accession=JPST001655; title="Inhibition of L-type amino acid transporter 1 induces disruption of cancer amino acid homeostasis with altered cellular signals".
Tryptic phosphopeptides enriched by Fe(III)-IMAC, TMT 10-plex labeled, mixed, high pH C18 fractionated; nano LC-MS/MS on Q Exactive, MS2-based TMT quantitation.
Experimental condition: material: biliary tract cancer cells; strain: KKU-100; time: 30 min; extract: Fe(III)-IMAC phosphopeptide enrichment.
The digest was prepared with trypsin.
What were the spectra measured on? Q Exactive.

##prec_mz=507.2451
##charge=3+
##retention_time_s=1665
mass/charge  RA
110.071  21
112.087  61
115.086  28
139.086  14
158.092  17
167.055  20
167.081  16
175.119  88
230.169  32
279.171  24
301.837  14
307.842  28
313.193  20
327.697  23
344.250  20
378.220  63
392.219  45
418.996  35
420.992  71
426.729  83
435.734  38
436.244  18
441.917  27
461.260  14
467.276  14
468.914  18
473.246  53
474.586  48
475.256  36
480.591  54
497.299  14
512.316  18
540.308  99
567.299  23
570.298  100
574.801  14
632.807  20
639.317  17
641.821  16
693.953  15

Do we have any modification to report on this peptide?
Yes, the peptide bears a TMT 6/10/11-plex tag on the N-terminus and phosphorylation on S7.

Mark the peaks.
imm(R-NH3) 112.087, y1-NH3 158.092, y1 175.119, intact tag 230.169, b4^2 279.171, b5^2 327.697, b6^2 392.219, b7-H3PO4^2 426.729, y4 473.246, precursor-H3PO4^3 474.586, b8-H3PO4^2 475.256, b4-NH3 540.308, b10-H3PO4^2 567.299, y5 570.298, y6-H3PO4 639.317

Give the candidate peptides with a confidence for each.
(+229.16)-GRGGPES(+79.97)PPSNR [99%]

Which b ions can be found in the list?
b4, b5 and b6.